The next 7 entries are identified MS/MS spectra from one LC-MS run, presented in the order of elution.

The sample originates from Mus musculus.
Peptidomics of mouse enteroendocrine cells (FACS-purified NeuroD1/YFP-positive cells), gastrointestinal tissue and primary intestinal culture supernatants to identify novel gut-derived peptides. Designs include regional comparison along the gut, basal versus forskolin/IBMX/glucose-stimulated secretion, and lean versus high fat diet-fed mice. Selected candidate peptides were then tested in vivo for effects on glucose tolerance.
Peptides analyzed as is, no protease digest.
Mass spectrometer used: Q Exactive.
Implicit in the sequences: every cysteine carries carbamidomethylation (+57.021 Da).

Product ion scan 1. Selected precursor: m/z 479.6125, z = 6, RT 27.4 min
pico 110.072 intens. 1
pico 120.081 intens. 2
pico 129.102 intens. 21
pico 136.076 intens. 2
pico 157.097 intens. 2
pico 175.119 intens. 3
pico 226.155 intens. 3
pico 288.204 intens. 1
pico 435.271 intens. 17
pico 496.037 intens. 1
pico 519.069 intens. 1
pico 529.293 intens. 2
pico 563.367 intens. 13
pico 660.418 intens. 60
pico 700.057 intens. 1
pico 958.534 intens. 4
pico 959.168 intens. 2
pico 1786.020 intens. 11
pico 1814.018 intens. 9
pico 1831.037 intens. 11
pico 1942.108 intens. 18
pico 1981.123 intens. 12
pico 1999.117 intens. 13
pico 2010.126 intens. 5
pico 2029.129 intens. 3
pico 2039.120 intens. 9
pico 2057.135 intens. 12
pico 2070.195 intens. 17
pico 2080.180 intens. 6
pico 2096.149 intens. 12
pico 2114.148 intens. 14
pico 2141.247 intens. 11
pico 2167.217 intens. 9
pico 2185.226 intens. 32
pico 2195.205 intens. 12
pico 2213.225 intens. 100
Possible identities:
1. RNGIKKPRSQRYESLKGVDPKFLR: 90%
Modified residues: none; Calculated mass: 2871.6308 Da; Precursor mass error: +0.2 ppm
Ions assigned:
ion	m/z
imm. F	120.081
internal GV-CO	129.102
imm. Y	136.076
internal GV	157.097
y1	175.119
internal KP	226.155
y2	288.204
y3	435.271
y4	563.367
y5	660.418
a15	1786.020
b15	1814.018
b16	1942.108
b17-H2O	1981.123
b17	1999.117
b18-H2O	2080.180
a19	2185.226
b19-H2O	2195.205
b19	2213.225

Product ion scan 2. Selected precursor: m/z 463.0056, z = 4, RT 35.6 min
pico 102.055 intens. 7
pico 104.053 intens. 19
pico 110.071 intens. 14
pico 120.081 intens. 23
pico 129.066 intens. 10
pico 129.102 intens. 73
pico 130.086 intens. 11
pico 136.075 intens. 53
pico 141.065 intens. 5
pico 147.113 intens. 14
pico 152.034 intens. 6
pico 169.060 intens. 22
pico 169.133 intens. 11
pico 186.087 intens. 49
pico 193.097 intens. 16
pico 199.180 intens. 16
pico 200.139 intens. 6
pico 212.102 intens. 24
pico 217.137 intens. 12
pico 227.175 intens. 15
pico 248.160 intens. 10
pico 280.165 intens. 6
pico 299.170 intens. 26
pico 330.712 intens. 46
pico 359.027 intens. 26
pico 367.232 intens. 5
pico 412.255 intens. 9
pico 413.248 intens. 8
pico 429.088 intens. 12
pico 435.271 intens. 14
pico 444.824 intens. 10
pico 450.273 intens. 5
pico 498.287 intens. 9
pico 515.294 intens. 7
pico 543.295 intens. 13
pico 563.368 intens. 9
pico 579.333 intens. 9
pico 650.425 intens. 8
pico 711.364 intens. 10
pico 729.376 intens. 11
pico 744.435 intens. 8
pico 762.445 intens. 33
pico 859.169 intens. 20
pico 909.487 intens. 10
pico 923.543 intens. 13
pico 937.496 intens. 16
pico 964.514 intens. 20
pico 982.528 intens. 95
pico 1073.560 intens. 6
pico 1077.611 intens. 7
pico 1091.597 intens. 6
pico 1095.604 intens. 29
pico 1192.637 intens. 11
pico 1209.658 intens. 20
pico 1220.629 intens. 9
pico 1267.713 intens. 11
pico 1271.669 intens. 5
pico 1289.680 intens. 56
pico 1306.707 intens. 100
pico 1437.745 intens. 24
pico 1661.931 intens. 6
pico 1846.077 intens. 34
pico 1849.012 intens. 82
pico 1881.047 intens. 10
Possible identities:
1. GQILMPNIGYGSNKKTK: 99%
Modified residues: none; Calculated mass: 1847.9928 Da; Precursor mass error: +0.3 ppm; Organism: Mus musculus
Ions assigned:
ion	m/z
imm. M	104.053
y1-H2O	129.102
y1-NH3	130.086
imm. Y	136.075
y1	147.113
b2-NH3	169.060
b2	186.087
internal IL-CO	199.180
internal PN	212.102
internal IL	227.175
y2	248.160
b3	299.170
b4	412.255
b5	543.295
y7-H2O	744.435
y7	762.445
y9-H2O	964.514
y9	982.528
y10-H2O	1077.611
y10	1095.604
y11-NH3	1192.637
y11	1209.658
y12-NH3	1289.680
y12	1306.707
y13	1437.745

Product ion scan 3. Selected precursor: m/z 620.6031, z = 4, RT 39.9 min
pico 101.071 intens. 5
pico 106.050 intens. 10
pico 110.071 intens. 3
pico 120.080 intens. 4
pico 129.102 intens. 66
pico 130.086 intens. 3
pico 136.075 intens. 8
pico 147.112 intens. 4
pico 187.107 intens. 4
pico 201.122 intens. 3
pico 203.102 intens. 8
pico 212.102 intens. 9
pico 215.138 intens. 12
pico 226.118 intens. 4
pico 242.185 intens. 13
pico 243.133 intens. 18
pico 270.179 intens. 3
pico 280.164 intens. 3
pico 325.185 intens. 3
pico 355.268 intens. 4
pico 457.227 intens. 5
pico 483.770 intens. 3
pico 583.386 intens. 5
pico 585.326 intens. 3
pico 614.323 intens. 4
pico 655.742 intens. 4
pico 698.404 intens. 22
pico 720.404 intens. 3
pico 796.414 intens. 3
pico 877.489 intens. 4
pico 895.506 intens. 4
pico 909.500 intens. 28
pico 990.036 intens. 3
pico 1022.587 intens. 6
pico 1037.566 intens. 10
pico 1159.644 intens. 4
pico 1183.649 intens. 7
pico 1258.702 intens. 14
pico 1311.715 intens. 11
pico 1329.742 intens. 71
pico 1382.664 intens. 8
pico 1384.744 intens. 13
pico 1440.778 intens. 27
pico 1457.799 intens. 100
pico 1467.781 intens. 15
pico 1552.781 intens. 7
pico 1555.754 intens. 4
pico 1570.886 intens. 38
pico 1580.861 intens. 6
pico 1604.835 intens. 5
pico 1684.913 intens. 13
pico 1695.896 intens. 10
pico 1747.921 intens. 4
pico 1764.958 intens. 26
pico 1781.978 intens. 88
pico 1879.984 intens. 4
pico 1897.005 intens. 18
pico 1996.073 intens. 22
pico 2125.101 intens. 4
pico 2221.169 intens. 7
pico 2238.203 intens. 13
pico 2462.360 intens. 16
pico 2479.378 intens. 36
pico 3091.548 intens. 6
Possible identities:
1. LKLEVDPNIQAVRTQEKEQIK: 99%
Modified residues: none; Calculated mass: 2478.3806 Da; Precursor mass error: +1.1 ppm; Organism: Mus musculus
Ions assigned:
ion	m/z
imm. Q	101.071
y1-H2O	129.102
y1-NH3	130.086
y1	147.112
internal PN	212.102
internal LE-CO	215.138
b2	242.185
internal LE	243.133
internal PNI	325.185
b3	355.268
internal LEVD	457.227
b6	698.404
y12-H2O^2	720.404
b8	909.500
y17-NH3^2	990.036
b9	1022.587
b18-H2O^2	1037.566
y9	1159.644
y20^2	1183.649
y10	1258.702
y11	1329.742
y12-NH3	1440.778
y12	1457.799
y13	1570.886
y14	1684.913
y15-NH3	1764.958
y15	1781.978
y16-NH3	1879.984
y16	1897.005
y17	1996.073
y18	2125.101
y19-NH3	2221.169
y19	2238.203
p	2479.378

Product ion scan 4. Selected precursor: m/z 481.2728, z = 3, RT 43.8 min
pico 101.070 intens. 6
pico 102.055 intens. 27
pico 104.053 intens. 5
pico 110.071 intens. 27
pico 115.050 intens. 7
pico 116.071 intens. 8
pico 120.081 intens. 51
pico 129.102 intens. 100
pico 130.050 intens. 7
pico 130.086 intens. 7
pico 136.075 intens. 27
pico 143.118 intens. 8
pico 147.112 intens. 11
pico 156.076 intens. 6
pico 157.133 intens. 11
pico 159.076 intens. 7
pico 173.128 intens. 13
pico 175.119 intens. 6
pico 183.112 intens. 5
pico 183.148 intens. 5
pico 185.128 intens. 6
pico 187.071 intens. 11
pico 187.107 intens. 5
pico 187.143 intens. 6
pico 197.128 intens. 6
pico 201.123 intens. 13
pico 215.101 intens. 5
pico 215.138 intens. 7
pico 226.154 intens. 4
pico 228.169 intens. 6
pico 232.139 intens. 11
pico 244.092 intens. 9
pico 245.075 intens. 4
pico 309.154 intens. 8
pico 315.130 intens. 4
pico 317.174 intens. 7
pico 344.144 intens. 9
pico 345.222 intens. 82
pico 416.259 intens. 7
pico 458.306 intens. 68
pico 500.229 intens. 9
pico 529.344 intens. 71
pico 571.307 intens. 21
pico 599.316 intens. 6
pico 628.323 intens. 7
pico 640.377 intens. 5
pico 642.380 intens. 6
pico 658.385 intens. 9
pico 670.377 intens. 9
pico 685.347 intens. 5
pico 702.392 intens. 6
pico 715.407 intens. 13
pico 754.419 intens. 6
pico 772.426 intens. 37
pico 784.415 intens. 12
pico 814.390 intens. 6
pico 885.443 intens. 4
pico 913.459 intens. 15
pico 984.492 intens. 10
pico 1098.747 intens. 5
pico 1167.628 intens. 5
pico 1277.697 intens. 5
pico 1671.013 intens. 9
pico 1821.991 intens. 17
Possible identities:
1. VKVDEVGGEALGRL: 98%
Modified residues: none; Calculated mass: 1440.7936 Da; Precursor mass error: +2.0 ppm
Ions assigned:
ion	m/z
imm. E	102.055
internal GG	115.050
internal AL-CO	157.133
internal GE-CO	159.076
internal AL	185.128
internal GE	187.071
internal VD-CO	187.107
internal VD	215.101
b2	228.169
internal GGE	244.092
internal DE	245.075
internal GGEA	315.130
internal VDE	344.144
y3	345.222
y4	458.306
y5	529.344
b5	571.307
y6-H2O	640.377
a6	642.380
y6	658.385
b6	670.377
y7	715.407
y8-H2O	754.419
y8	772.426
b8	784.415
b9	913.459
b10	984.492

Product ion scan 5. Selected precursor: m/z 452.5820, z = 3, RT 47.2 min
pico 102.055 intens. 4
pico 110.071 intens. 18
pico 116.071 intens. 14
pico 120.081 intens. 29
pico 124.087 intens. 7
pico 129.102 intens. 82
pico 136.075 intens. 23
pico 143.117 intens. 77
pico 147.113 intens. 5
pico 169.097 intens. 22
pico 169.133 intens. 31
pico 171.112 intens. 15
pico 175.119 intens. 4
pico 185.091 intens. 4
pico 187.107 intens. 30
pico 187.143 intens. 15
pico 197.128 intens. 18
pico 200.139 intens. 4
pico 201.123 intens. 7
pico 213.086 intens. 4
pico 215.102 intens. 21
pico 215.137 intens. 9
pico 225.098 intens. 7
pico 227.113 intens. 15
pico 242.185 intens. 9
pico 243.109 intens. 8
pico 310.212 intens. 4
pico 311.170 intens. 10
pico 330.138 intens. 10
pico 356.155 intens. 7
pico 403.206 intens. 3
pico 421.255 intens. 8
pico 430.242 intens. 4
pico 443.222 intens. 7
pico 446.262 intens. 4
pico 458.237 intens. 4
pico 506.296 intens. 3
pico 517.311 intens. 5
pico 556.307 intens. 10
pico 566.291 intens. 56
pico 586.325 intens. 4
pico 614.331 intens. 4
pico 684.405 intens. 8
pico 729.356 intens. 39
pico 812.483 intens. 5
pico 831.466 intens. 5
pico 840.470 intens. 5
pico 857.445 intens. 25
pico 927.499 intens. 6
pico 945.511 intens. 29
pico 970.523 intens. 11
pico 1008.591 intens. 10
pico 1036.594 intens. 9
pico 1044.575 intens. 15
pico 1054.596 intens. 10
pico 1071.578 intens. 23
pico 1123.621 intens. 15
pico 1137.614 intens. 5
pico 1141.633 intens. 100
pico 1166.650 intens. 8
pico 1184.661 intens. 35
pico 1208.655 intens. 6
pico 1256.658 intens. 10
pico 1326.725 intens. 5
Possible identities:
1. VDPVNFKLLSHS: 99%
Modified residues: none; Calculated mass: 1354.7245 Da; Precursor mass error: -0.2 ppm; Organism: Bos taurus
Ions assigned:
ion	m/z
imm. H	110.071
imm. F	120.081
a2	187.107
b2	215.102
y2-H2O	225.098
y2	243.109
internal PVN	311.170
y3	330.138
y4	443.222
internal PVNF	458.237
y5	556.307
y6	684.405
y7	831.466
y8-H2O	927.499
y8	945.511
b9-H2O	1008.591
y9	1044.575
y10-H2O	1123.621
y10	1141.633
y11	1256.658

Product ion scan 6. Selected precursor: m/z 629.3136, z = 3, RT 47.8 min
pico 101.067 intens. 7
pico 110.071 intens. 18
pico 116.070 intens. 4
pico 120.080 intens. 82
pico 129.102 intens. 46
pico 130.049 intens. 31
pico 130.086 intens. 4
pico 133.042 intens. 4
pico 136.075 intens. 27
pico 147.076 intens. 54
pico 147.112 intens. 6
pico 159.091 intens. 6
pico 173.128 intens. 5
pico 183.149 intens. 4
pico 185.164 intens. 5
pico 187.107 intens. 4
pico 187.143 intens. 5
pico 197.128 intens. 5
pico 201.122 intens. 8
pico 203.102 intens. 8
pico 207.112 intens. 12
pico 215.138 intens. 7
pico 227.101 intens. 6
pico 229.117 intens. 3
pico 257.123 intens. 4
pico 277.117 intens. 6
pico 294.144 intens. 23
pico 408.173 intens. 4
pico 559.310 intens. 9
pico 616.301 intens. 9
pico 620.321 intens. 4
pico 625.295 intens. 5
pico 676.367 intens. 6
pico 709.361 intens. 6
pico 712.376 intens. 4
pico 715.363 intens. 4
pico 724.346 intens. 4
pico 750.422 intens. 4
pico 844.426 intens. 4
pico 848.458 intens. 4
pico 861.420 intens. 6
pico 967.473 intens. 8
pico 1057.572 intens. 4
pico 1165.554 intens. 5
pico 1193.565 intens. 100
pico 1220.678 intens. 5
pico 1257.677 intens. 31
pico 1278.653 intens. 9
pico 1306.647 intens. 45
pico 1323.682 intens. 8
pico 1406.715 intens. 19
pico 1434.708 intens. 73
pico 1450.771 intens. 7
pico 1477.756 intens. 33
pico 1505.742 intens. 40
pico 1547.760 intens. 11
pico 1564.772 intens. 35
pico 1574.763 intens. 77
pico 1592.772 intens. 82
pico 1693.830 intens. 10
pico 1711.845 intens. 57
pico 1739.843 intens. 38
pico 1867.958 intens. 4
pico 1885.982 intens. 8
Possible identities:
1. RRFGSEFSPELQASFQ: 90%
Modified residues: none; Calculated mass: 1884.9119 Da; Precursor mass error: +3.8 ppm; Organism: Bos taurus
Ions assigned:
ion	m/z
imm. F	120.080
y1-NH3	130.049
y1	147.076
internal PE	227.101
y2-NH3	277.117
y2	294.144
b6-H2O	715.363
b15-H2O^2	861.420
b8	967.473
b10	1193.565
a11	1278.653
b11	1306.647
a12	1406.715
b12	1434.708
a13	1477.756
b13	1505.742
a14	1564.772
b14-H2O	1574.763
b14	1592.772
a15	1711.845
b15	1739.843

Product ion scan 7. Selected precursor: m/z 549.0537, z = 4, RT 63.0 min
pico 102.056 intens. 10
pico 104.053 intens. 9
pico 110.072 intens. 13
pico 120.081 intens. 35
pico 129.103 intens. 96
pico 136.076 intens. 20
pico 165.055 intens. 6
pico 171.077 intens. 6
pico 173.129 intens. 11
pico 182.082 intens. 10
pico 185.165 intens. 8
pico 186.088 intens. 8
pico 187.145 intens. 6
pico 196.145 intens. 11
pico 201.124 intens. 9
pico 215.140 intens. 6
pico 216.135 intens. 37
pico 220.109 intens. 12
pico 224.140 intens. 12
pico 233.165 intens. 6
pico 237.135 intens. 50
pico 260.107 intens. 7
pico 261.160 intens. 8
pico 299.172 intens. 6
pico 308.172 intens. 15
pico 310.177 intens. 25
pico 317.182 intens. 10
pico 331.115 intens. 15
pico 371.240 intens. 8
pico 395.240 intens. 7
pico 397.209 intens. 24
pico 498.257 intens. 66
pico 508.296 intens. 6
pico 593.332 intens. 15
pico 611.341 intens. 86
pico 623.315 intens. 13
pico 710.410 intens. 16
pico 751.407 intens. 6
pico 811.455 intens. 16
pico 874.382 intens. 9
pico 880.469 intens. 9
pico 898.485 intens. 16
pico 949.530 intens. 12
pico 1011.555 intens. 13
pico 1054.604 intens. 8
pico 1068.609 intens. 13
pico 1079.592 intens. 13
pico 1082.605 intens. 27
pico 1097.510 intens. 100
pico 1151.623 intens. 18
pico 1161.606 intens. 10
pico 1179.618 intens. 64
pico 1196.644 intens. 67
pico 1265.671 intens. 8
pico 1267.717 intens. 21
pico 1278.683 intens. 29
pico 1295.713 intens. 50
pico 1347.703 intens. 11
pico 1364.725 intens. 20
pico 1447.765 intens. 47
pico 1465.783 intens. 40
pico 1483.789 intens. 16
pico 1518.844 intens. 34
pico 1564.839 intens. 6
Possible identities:
1. VHASLDKFLANVSTVLTSKY: 99%
Modified residues: none; Calculated mass: 2192.1841 Da; Precursor mass error: +0.7 ppm; Organism: Bos taurus
Ions assigned:
ion	m/z
imm. H	110.072
imm. F	120.081
imm. Y	136.076
internal SL-CO	173.129
y1	182.082
internal AN	186.088
internal LT-CO	187.145
internal SL	201.124
internal LT	215.140
internal SK	216.135
internal FL-CO	233.165
b2	237.135
internal FL	261.160
internal LAN	299.172
b3	308.172
y2	310.177
internal TSK	317.182
y3	397.209
y4	498.257
y5-H2O	593.332
y5	611.341
b6	623.315
y6	710.410
b7	751.407
y7	811.455
b8-H2O	880.469
b8	898.485
b9	1011.555
a10	1054.604
b10	1082.605
b11-NH3	1179.618
b11	1196.644
a12	1267.717
b12-NH3	1278.683
b12	1295.713
b13-H2O	1364.725
b14-H2O	1465.783
b14	1483.789
b15-H2O	1564.839